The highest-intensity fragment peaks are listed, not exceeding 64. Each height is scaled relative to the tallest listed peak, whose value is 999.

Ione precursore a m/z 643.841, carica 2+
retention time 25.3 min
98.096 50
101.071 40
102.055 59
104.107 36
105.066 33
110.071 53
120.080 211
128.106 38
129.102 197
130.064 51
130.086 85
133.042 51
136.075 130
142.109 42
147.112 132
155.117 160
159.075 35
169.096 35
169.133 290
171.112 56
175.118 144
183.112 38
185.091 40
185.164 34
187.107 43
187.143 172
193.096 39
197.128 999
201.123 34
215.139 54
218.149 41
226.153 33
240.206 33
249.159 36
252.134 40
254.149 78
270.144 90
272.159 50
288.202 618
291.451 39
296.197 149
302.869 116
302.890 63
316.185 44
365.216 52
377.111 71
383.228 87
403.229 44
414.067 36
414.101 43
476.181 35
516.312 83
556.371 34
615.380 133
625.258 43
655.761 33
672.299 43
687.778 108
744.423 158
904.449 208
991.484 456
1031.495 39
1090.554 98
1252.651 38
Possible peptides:
#1 [+26.0157]-LGVSC[+57.0215]EVIDLR, good, 85%
#2 anything else, speculative, 15%
Explained intensity: 58%
Backbone bonds with an ion: 9 of 10
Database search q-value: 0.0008
Protein match: 2-oxoisovalerate dehydrogenase subunit beta, mitochondrial (Bckdhb, Q6P3A8)
Species: Mus musculus
Neutral mass: 1285.667 Da
Residues whose order the peaks leave open: L1-G2
Assigned peaks:
Imm-E 102.055
Imm-C(cam) 133.042
VS-H2O internal 169.096
a2 169.133
y1 175.118
VS internal 187.107
b2 197.128
y2 288.202
b3 296.197
b4-H2O 365.216
SC[+57.0215]E internal 377.111
b4 383.228
y3 403.229
VSC[+57.0215]E internal 476.181
y4 516.312
y5 615.380
b6 672.299
y6 744.423
y7 904.449
y8 991.484
y9 1090.554

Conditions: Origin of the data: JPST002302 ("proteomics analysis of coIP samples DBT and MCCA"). The sample was sourced from Mus musculus. Experimental condition: genotype: wild type; treatment: IgG control pull-down. Peptides were generated by digestion with trypsin. Instrument = Q Exactive; fragmentation = HCD.